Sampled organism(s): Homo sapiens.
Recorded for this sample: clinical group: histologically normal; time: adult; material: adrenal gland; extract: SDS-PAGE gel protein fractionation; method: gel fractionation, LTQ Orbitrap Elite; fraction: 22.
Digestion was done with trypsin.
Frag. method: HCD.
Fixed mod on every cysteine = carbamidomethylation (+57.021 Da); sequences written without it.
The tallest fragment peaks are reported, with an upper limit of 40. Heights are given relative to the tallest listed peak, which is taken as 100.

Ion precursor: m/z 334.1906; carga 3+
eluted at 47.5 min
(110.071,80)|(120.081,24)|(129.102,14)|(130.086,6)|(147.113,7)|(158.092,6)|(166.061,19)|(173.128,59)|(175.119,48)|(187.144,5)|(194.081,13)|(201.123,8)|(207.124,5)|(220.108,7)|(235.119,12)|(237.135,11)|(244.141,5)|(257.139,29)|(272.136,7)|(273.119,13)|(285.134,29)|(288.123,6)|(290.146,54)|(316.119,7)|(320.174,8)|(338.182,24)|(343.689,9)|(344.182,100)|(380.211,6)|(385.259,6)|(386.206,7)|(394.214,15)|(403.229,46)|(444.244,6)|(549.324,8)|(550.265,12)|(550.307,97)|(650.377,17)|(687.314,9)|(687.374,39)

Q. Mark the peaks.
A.
* 344.182 = y(5)++
* 110.071 = imm(H)
* 173.128 = int TV-CO
* 290.146 = y(2)+
* 175.119 = y(1)+
* 403.229 = y(3)+
* 285.134 = int HF
* 257.139 = int HF-CO
* 338.182 = int TVH
* 120.081 = imm(F)
* 273.119 = y(2)-NH3+
* 237.135 = int VH
* 201.123 = int TV
* 320.174 = int TVH-H2O
* 272.136 = y(2)-H2O+
* 386.206 = y(3)-NH3+
* 444.244 = y(7)++
* 158.092 = y(1)-NH3+
* 187.144 = a(2)+

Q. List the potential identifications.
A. ITVHFIN(+0.98)R - very high

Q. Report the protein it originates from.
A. Adrenodoxin, mitochondrial (FDX1, P10109), residues 67 to 74.

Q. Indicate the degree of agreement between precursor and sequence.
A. The deviation from the calculated m/z of 334.1907 is -0.2 ppm.